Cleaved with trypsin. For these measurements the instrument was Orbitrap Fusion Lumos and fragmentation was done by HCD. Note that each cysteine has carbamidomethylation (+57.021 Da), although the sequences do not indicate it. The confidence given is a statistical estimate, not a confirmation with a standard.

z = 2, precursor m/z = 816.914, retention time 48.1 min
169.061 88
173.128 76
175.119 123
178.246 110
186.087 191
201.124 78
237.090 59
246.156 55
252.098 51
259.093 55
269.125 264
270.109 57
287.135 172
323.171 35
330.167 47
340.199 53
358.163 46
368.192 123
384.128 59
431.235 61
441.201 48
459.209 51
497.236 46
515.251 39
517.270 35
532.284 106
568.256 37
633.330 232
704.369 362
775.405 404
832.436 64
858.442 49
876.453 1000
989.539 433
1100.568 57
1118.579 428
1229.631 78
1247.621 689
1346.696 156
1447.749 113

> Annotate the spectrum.
175.119 -> y1 | 246.156 -> y2 | 431.235 -> y4 | 532.284 -> y5 | 633.330 -> y6 | 704.369 -> y7 | 775.405 -> y8 | 876.453 -> y9 | 989.539 -> y10 | 1118.579 -> y11 | 1247.621 -> y12 | 1346.696 -> y13 | 1447.749 -> y14 | 186.087 -> b2 | 287.135 -> b3 | 515.251 -> b5 | 858.442 -> y9-H2O | 1100.568 -> y11-H2O | 169.061 -> b2-NH3 | 269.125 -> b3-H2O | 270.109 -> b3-NH3 | 368.192 -> b4-H2O | 497.236 -> b5-H2O | 173.128 -> int(TV-CO) | 201.124 -> int(TV) | 259.093 -> int(EE) | 330.167 -> int(TVE) | 358.163 -> int(VEE) | 459.209 -> int(TVEE)

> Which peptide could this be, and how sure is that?
GQTVEEITAATTANAR 99%

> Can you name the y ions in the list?
y1, y2, y4, y5, y6, y7, y8, y9, y10, y11, y12, y13 and y14.

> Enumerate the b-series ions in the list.
b2, b3 and b5.

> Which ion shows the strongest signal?
m/z 876.453 is y9: the last 9 residues (TAATTANAR), charge 1+.

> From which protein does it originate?
TatD-related deoxyribonuclease (Moth_0049, Q2RMF1), residues 236 to 251.